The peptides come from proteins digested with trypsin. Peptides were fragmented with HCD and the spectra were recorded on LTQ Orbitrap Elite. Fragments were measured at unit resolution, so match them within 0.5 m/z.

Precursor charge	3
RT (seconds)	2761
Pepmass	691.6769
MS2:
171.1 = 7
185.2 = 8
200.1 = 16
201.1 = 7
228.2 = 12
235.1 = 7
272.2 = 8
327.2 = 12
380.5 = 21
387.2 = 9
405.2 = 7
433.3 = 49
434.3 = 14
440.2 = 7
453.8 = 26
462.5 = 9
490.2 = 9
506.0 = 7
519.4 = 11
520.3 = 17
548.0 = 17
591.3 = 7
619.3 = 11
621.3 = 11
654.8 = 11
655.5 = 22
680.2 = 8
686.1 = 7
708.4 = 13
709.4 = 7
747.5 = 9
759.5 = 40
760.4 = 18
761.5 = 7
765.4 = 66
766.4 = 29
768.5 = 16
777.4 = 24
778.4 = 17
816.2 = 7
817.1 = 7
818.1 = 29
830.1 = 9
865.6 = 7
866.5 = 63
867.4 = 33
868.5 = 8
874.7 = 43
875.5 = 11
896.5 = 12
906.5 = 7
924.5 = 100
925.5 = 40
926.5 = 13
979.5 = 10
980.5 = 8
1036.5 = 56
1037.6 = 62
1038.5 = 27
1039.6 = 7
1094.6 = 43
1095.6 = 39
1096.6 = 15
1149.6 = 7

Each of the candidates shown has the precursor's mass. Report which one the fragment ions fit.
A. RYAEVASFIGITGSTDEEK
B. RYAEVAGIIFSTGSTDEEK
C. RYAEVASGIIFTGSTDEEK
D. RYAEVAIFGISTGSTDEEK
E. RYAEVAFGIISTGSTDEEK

Candidate A, RYAEVASFIGITGSTDEEK.

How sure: 99%
What each peak is: 387.2 is y3-H2O | 405.2 is y3 | 490.2 is y9++ | 520.3 is y4 or b4 | 548.0 is b10++ | 591.3 is a5 | 619.3 is b5 | 621.3 is y5 | 654.8 is b12++ | 708.4 is y6 | 709.4 is y6 isotope | 759.5 is b7-H2O | 765.4 is y7 | 766.4 is y7 isotope | 768.5 is b15-H2O++ or y15-H2O++ | 866.5 is y8 | 867.4 is y8 isotope | 896.5 is a8 | 906.5 is b8-H2O | 924.5 is b8 | 925.5 is b8 isotope | 979.5 is y9 | 980.5 is y9 isotope | 1036.5 is y10 | 1037.6 is b9 | 1038.5 is b9 isotope | 1094.6 is b10 | 1149.6 is y11